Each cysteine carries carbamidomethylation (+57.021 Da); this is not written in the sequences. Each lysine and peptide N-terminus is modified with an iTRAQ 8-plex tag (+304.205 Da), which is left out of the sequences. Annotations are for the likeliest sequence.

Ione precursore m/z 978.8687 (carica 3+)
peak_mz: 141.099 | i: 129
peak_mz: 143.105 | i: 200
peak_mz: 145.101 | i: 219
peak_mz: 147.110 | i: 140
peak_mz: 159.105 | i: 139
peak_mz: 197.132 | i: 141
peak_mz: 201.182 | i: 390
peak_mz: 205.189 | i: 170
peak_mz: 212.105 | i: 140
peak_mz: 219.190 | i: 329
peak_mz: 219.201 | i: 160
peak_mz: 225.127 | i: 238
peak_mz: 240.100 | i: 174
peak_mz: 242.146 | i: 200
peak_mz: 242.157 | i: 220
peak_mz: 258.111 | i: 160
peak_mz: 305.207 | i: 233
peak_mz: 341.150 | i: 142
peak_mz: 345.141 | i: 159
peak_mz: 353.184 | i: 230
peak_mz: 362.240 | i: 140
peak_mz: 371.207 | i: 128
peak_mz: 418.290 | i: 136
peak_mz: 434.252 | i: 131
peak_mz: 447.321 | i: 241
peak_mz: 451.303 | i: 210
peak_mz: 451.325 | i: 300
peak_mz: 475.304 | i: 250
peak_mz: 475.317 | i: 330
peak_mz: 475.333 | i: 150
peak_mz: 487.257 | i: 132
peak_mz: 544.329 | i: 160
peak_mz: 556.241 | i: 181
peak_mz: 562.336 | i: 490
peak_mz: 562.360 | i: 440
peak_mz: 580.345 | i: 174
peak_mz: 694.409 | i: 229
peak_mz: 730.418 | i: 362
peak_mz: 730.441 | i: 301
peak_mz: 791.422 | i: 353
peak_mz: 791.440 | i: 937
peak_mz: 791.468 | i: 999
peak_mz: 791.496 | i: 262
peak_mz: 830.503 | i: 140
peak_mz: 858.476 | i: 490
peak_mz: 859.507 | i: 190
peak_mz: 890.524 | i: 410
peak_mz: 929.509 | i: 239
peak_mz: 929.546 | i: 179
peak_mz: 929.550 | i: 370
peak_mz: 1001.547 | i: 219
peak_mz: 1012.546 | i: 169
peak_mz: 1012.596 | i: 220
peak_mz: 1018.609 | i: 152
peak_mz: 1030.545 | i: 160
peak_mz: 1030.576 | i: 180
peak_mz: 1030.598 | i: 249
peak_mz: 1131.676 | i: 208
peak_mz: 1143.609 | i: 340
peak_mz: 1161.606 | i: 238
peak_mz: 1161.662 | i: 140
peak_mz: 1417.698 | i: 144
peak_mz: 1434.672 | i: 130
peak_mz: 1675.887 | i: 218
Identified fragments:
mz,ion
451.325,y1
694.409,y3
791.468,y4
890.524,y5
1018.609,y6
1131.676,y7
362.240,b1
475.317,b2
562.360,b3
730.441,b5
929.546,b7
1030.576,b8
1161.606,b9
1675.887,b14
1001.547,y6-NH3
1030.545,y16-NH3++
1012.596,b8-H2O
1143.609,b9-H2O
1417.698,b12-NH3
447.321,a2
341.150,internal PNE
345.141,internal SEQ
Candidate: GLSPAQATMGSEQIQLQVPNEK (prob. 0.99)
Mods: only the fixed ones
Molecular formula: C112[13C]14H212N34[15N]2O41S
Monoisotopic mass: 2933.5742 Da
Mass error: +3.4 ppm
Intensity explained: 38%
Bond coverage: 14 of 21
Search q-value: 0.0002
Neutral mass: 2933.584 Da
Residues the ladder does not order: P4-A5, Q6-A7, G10-I14, N20-E21

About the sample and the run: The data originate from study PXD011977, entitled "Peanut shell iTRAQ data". This sample is of Arachis hypogaea origin. Proteomic identification and quantitation of peanut shells under different treatment conditions. Samples were iTRAQ-labelled, pooled into two multiplexed sets, and each set was separated into high-pH reversed-phase fractions analysed by LC-MS/MS. Experimental condition: run type: fraction series; material: shell; extract: high-pH reversed-phase peptide fraction; itraq channels: mixed treatment conditions. The digest was prepared with trypsin. Acquired on TripleTOF 5600.